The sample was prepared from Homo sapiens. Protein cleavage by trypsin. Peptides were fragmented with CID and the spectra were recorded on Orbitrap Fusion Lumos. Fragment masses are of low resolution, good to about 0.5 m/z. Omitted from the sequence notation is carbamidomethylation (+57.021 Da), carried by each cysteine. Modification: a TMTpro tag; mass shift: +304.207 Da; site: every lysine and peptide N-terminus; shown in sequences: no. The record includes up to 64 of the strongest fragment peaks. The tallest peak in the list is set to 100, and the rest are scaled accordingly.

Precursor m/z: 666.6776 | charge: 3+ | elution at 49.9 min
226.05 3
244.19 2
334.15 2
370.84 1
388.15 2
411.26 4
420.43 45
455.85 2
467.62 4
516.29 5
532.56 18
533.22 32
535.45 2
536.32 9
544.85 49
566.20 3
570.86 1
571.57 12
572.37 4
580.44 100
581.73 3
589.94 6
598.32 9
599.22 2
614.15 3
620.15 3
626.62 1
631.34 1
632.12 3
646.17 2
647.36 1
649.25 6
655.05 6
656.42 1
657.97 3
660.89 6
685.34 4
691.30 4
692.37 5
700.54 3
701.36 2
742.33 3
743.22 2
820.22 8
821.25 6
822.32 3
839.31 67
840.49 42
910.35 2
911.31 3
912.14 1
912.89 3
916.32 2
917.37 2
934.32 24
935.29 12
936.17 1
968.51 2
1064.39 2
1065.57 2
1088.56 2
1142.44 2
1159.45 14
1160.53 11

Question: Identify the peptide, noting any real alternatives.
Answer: {"DAEAENPGAPGSPLNVR": 0.99}

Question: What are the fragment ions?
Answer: 388.15: y3+, 420.43: y8++, 455.85: y9++, 533.22: y11++, 544.85: b8++, 571.57: b9-H2O++ or b9-NH3++, 580.44: b9++, 589.94: y12++, 598.32: y5+, 599.22: y5+ isotope, 620.15: b3+, 685.34: y6+, 691.30: b4+, 742.33: y7+, 743.22: y7+ isotope, 820.22: b5+, 839.31: y8+, 840.49: y8+ isotope, 910.35: y9+, 934.32: b6+, 935.29: b6+ isotope, 1064.39: y11+, 1159.45: b9+, 1160.53: b9+ isotope

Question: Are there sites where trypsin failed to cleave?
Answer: Zero.

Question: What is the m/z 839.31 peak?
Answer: mz=839.31; ion=y8+; description=the last 8 residues (PGSPLNVR), charge 1+